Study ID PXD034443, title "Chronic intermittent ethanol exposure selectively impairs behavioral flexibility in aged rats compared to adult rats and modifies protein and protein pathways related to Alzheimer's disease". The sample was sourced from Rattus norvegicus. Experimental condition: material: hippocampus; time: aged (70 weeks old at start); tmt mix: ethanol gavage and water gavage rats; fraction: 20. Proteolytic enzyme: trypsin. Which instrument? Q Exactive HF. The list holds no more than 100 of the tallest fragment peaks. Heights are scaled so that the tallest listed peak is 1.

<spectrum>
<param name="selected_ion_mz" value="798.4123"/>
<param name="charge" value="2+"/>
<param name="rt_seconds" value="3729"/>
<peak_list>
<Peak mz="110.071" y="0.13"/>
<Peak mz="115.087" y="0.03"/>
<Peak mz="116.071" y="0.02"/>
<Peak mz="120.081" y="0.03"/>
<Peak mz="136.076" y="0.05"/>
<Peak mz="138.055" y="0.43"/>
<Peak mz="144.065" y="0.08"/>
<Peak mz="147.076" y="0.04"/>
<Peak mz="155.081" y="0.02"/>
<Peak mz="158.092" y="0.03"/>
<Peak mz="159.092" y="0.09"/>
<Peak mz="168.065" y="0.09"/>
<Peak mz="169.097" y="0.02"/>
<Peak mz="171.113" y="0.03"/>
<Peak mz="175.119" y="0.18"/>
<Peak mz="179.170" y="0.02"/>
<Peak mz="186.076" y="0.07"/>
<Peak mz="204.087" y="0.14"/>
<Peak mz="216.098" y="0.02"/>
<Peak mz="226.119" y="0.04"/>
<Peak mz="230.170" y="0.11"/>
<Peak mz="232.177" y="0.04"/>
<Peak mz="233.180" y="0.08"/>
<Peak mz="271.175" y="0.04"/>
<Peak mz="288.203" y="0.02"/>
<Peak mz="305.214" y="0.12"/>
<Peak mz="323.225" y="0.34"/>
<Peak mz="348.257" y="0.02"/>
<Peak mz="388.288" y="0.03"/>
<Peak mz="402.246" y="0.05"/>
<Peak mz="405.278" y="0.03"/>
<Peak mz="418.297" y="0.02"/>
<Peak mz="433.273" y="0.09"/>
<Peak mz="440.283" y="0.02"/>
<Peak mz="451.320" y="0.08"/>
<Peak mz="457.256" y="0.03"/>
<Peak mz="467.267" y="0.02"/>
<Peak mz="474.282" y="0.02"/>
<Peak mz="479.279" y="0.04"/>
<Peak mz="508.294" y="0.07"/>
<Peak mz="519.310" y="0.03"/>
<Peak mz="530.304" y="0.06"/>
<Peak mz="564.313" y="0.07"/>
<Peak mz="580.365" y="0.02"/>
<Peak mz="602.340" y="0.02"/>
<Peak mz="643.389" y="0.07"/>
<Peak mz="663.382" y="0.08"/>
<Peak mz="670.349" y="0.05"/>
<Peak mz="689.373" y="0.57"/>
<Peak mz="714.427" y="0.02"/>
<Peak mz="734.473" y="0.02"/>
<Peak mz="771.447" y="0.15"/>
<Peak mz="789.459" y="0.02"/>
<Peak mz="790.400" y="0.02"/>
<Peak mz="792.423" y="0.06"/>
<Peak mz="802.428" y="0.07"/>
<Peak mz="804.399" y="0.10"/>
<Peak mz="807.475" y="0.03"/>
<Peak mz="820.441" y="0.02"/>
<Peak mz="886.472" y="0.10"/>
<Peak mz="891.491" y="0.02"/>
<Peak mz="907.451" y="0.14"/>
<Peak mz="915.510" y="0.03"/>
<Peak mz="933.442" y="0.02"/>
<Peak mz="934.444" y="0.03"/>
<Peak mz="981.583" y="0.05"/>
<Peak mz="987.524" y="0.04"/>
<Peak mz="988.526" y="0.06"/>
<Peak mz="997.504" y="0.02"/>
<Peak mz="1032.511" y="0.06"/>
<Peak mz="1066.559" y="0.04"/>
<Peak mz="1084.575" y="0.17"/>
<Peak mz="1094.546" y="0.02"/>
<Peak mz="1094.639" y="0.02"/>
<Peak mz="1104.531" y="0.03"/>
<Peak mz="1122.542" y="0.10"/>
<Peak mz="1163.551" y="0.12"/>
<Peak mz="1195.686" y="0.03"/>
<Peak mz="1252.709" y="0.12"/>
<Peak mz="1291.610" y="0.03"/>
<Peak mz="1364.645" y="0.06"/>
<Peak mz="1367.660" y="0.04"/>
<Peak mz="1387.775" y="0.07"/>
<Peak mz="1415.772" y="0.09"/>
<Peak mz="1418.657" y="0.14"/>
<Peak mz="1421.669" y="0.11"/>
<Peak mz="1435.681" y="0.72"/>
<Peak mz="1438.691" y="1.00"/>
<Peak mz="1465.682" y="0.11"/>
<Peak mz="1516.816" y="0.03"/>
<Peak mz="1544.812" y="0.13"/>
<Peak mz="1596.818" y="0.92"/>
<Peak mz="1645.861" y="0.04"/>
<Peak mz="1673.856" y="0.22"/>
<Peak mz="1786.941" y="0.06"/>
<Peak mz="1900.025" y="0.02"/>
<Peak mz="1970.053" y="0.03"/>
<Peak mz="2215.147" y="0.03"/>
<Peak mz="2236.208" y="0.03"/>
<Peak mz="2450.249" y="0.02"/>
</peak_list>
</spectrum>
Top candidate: [TMTpro]-QMVEDSQWLR
How sure: 0.99
Formula: C63[13C]7H111N17[15N]2O21S
Mass error: +0.1 ppm
Protein match: Protein-tyrosine kinase 2-beta (Ptk2b, P70600)
Residues whose order the peaks leave open: none
Peak identities: 175.12: y1+; 288.20: y2+; 474.28: y3+; 602.34: y4+; 689.37: y5+; 804.40: y6+; 933.44: y7+; 1032.51: y8+; 1163.55: y9+; 433.27: b1+; 564.31: b2+; 663.38: b3+; 792.42: b4+; 907.45: b5+; 1122.54: b7+; 158.09: y1-NH3+; 271.18: y2-NH3+; 457.26: y3-NH3+; 1104.53: b7-H2O+; 405.28: a1+; 1094.55: a7+; 159.09: Imm-W; 305.21: intact tag; 934.44: y7+ M+1